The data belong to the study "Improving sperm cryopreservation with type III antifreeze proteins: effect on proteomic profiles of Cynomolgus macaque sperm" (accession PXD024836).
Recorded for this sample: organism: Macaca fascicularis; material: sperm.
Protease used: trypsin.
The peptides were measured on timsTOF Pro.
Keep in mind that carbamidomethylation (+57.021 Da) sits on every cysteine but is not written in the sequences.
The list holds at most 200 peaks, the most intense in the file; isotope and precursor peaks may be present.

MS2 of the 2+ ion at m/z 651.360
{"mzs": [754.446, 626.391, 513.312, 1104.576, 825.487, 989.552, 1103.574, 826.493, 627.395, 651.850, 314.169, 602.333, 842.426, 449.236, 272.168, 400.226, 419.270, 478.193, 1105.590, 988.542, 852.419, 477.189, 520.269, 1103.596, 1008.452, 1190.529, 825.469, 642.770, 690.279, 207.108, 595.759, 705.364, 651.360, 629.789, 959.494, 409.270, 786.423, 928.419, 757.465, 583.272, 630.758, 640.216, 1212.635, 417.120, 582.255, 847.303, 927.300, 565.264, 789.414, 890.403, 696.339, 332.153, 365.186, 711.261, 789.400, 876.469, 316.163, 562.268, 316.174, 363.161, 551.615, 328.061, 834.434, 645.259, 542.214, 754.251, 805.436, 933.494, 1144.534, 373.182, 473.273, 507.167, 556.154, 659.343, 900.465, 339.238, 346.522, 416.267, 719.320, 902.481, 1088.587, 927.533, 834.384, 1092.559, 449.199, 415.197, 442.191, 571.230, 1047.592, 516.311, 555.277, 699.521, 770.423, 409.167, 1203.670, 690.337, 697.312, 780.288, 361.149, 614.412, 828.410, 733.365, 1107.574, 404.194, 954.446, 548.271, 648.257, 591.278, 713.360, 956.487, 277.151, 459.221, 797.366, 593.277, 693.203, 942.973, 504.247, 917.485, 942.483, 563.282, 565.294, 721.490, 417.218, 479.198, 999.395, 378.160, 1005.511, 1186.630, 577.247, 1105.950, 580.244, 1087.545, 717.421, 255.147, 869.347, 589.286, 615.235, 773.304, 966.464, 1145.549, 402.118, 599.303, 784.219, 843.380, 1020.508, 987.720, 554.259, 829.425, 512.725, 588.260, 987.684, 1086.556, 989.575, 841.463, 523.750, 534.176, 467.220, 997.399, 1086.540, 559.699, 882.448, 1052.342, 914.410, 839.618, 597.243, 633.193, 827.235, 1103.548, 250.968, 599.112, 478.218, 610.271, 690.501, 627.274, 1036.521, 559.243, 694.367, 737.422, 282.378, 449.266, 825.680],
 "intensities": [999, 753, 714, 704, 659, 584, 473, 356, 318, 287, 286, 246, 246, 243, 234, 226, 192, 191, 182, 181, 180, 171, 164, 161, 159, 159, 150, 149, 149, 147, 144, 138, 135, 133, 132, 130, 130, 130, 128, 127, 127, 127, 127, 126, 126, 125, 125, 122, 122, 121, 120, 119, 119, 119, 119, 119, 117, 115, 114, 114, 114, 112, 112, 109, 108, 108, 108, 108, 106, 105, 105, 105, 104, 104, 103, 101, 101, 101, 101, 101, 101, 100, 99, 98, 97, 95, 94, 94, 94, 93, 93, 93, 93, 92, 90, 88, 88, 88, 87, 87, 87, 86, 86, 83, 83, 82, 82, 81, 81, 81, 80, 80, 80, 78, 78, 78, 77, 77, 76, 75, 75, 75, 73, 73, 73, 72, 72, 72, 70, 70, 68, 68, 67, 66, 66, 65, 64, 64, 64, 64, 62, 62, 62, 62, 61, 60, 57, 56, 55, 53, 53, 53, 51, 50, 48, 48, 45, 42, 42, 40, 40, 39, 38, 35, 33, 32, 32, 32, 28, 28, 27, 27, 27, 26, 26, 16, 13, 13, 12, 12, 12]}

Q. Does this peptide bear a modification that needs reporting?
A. No reportable modification.

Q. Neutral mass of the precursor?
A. The m/z less the proton mass (1.00728), all multiplied by 2, is 1300.705 Da.

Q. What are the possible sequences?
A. VVDYAQLIQPR
Assignment confidence: 0.99
Lower-ranked matches: -

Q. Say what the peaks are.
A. 255.147 = y2-NH3, 272.168 = y2, 314.169 = b3, 363.161 = internal YAQ, 378.160 = internal VDY, 400.226 = y3, 449.199 = internal VDYA, 459.221 = b4-H2O, 513.312 = y4, 520.269 = a5, 548.271 = b5, 626.391 = y5, 627.395 = y5 isotope, 651.360 = parent++, 737.422 = y6-NH3, 754.446 = y6, 789.414 = b7, 825.487 = y7, 826.493 = y7 isotope, 902.481 = b8, 988.542 = y8, 1086.540 = y9-NH3, 1103.574 = y9

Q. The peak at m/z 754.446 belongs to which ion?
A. mz=754.446; ion=y6; description=the last 6 residues (QLIQPR), charge 1+

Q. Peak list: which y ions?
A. y2, y3, y4, y5, y6, y7, y8 and y9.

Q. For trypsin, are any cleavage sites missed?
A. No site was missed.

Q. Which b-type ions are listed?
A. b3, b5, b7 and b8.